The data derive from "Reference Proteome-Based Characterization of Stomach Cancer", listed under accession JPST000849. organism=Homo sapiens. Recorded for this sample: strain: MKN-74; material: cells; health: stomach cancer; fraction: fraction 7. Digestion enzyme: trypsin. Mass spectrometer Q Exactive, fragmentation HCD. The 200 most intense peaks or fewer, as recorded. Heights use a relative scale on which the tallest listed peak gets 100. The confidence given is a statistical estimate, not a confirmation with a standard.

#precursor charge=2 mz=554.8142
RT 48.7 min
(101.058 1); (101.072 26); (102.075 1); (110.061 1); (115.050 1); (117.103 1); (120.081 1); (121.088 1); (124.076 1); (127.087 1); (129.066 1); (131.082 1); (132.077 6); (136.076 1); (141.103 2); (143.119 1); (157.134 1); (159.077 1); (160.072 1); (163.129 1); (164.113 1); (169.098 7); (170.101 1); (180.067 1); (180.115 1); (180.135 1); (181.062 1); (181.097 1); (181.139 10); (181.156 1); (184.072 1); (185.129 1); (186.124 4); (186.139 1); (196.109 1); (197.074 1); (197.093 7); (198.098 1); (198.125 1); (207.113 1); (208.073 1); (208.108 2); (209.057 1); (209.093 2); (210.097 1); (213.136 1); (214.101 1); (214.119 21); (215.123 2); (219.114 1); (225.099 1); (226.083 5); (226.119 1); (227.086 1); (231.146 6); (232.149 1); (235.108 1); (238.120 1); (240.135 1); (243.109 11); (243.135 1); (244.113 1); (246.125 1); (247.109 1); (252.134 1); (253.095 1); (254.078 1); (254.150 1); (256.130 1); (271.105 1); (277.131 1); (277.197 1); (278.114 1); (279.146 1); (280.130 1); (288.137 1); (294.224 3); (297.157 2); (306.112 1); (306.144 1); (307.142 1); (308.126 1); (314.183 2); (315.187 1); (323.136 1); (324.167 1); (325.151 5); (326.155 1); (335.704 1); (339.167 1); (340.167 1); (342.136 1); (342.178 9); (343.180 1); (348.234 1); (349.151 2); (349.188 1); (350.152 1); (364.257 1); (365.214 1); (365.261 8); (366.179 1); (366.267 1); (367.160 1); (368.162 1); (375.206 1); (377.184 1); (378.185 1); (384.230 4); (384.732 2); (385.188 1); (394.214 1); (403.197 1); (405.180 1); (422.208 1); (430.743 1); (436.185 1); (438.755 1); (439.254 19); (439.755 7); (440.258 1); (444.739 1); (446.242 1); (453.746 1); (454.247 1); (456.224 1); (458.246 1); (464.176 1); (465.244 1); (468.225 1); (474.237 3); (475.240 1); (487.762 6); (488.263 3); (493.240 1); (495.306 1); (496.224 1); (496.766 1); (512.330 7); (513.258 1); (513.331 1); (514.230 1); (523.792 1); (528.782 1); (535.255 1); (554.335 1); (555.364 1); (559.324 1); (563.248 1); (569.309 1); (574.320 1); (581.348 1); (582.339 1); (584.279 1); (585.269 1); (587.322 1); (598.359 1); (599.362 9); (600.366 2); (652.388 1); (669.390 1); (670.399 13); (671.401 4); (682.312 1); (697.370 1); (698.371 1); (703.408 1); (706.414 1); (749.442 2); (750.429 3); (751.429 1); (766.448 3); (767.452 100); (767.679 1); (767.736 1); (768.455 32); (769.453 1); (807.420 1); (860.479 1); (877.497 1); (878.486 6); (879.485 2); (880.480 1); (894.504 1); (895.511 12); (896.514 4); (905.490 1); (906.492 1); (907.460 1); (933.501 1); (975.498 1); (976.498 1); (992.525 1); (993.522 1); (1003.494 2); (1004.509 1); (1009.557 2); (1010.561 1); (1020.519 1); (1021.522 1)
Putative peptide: VNQPASFAIR[+6.0201], probability 99%
Mods: a heavy SILAC label on R10; Mass error: +0.6 ppm; Share of listed intensity explained: 82%; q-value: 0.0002; Protein match: Filamin-B (FLNB, O75369); Precursor neutral mass: 1107.614 Da; Residues whose order the peaks leave open: none
Fragment annotation: 181.139 y_1; 294.224 y_2; 365.261 y_3; 512.330 y_4; 599.362 y_5; 670.399 y_6; 335.704 y_6^2+; 767.452 y_7; 384.230 y_7^2+; 895.511 y_8; 1009.557 y_9; 214.119 b_2; 342.178 b_3; 163.129 y_1-H2O; 164.113 y_1-NH3; 277.197 y_2-NH3; 348.234 y_3-NH3; 495.306 y_4-NH3; 581.348 y_5-H2O; 582.339 y_5-NH3; 652.388 y_6-H2O; 749.442 y_7-H2O; 750.429 y_7-NH3; 877.497 y_8-H2O; 878.486 y_8-NH3; 439.254 y_8-H2O^2+; 992.525 y_9-NH3; 496.766 y_9-NH3^2+; 196.109 b_2-H2O; 197.093 b_2-NH3; 324.167 b_3-H2O; 325.151 b_3-NH3; 422.208 b_4-NH3; 493.240 b_5-NH3; 186.124 a_2; 314.183 a_3; 131.082 int AS-CO; 141.103 int PA-CO; 157.134 int AI-CO; 159.077 int AS; 169.098 int PA; 185.129 int AI; 198.125 int QP-CO; 207.113 int SF-CO; 219.114 int FA; 226.119 int QP; 235.108 int SF; 238.120 int PAS-H2O; 243.109 int NQ; 256.130 int PAS; 288.137 int ASF-H2O; 297.157 int QPA; 306.144 int ASF; 377.184 int ASFA; 403.197 int PASF; 474.237 int PASFA; 587.322 int PASFAI; 101.072 immonium Q; 120.081 immonium F; 102.075 immonium Q isotope; 170.101 int PA isotope; 198.098 b_2-NH3 isotope; 215.123 b_2 isotope; 244.113 int NQ isotope; 315.187 a_3 isotope; 326.155 b_3-NH3 isotope; 343.180 b_3 isotope; 366.267 y_3 isotope; 378.185 int ASFA isotope; 384.732 y_7^2+ isotope; 439.755 y_8-H2O^2+ isotope; 440.258 y_8-H2O^2+ 2nd isotope; 475.240 int PASFA isotope; 513.331 y_4 isotope; 600.366 y_5 isotope; 671.401 y_6 isotope; 751.429 y_7-NH3 isotope; 768.455 y_7 isotope; 769.453 y_7 2nd isotope; 879.485 y_8-NH3 isotope; 896.514 y_8 isotope; 993.522 y_9-NH3 isotope; 1010.561 y_9 isotope